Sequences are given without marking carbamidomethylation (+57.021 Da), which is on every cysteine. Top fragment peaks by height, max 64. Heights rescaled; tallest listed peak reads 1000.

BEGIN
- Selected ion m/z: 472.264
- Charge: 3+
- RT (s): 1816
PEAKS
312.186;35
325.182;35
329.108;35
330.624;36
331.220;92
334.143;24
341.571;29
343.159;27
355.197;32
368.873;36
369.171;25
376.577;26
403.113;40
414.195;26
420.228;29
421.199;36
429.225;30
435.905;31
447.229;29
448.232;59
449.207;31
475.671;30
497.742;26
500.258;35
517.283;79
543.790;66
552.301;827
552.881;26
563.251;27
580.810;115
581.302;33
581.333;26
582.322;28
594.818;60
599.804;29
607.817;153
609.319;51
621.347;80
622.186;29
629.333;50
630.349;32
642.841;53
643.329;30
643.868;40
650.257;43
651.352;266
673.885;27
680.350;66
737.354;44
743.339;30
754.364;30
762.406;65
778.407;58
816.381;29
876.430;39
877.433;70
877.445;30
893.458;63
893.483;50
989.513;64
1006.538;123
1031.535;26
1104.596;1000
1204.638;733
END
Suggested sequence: IPTPINVYGERR - secure, 99%
Explained intensity: 47%; Backbone bonds with an ion: 8 of 11; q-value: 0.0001; Species: Caulobacter vibrioides; Observed mass: 1413.770 Da
Peak identities: b3 = 312.186, y2 = 331.220, y7^2 = 447.229, y4-NH3 = 500.258, y4 = 517.283, y9-NH3^2 = 543.790, y9^2 = 552.301, y11-NH3^2 = 642.841, y11^2 = 651.352, y5 = 680.350, y7-NH3 = 876.430, y7 = 893.458, y8-NH3 = 989.513, y8 = 1006.538, y10 = 1204.638

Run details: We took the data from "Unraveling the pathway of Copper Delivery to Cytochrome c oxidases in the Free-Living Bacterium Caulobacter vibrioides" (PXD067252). The sample derives from Caulobacter vibrioides NA1000. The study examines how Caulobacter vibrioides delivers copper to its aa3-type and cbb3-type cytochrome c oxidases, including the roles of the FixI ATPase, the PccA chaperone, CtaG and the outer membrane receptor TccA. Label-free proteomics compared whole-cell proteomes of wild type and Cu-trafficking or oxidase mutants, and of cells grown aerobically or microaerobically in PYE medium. Sample details: strain: NA1000; material: whole cells. Protein cleavage by trypsin. Data were collected on timsTOF Pro.